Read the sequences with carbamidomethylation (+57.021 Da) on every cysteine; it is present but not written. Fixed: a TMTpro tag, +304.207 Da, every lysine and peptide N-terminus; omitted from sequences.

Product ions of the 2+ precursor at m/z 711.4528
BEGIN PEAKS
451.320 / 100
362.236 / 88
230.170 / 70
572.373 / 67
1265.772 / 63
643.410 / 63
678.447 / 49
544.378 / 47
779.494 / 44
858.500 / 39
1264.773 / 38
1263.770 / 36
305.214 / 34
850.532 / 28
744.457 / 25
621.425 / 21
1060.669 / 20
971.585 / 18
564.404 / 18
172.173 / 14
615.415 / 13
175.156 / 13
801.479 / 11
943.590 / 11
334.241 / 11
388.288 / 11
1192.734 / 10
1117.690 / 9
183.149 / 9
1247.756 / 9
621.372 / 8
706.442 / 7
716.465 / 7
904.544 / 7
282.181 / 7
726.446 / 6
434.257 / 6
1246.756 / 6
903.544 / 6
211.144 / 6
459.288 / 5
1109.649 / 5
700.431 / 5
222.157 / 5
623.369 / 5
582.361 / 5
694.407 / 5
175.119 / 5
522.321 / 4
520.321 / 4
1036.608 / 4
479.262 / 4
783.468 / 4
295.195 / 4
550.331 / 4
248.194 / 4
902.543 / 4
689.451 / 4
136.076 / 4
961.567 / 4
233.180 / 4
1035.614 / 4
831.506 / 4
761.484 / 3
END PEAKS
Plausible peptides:
1. GPLATGGIK	confident
Modifications: only the fixed ones
Molecular formula: C52[13C]14H114N12[15N]4O17
Calculated mass: 1420.8899 Da
Error: +0.8 ppm
Cleavages seen: 8 of 8
Residues whose order the peaks leave open: none
Peaks accounted for:
BEGIN PEAKS
451.320 / 100 [y1]
362.236 / 88 [b1]
230.170 / 70 [?]
572.373 / 67 [b3]
1265.772 / 63 [?]
643.410 / 63 [b4]
678.447 / 49 [y4]
544.378 / 47 [a3]
779.494 / 44 [y5]
858.500 / 39 [b7]
1264.773 / 38 [?]
1263.770 / 36 [?]
305.214 / 34 [intact tag]
850.532 / 28 [y6]
744.457 / 25 [b5]
621.425 / 21 [y3]
1060.669 / 20 [y8]
971.585 / 18 [b8]
564.404 / 18 [y2]
172.173 / 14 [?]
615.415 / 13 [a4]
175.156 / 13 [?]
801.479 / 11 [b6]
943.590 / 11 [a8]
334.241 / 11 [a1]
388.288 / 11 [?]
1192.734 / 10 [?]
1117.690 / 9 [?]
183.149 / 9 [internal PL-28]
1247.756 / 9 [?]
621.372 / 8 [?]
706.442 / 7 [?]
716.465 / 7 [a5]
904.544 / 7 [?]
282.181 / 7 [internal PLA]
726.446 / 6 [b5-18]
434.257 / 6 [?]
1246.756 / 6 [?]
903.544 / 6 [?]
211.144 / 6 [internal PL]
459.288 / 5 [b2]
1109.649 / 5 [?]
700.431 / 5 [?]
222.157 / 5 [?]
623.369 / 5 [?]
582.361 / 5 [?]
694.407 / 5 [?]
175.119 / 5 [?]
522.321 / 4 [y8-17^2]
520.321 / 4 [?]
1036.608 / 4 [?]
479.262 / 4 [?]
783.468 / 4 [b6-18]
295.195 / 4 [?]
550.331 / 4 [?]
248.194 / 4 [?]
902.543 / 4 [?]
689.451 / 4 [?]
136.076 / 4 [?]
961.567 / 4 [?]
233.180 / 4 [?]
1035.614 / 4 [?]
831.506 / 4 [?]
761.484 / 3 [y5-18]
END PEAKS

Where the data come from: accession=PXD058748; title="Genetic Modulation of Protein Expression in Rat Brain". The specimen is from Rattus norvegicus. Sample conditions: material: whole brain. Digestion was done with trypsin. MS2 spectra: HCD, acquired on Orbitrap Fusion.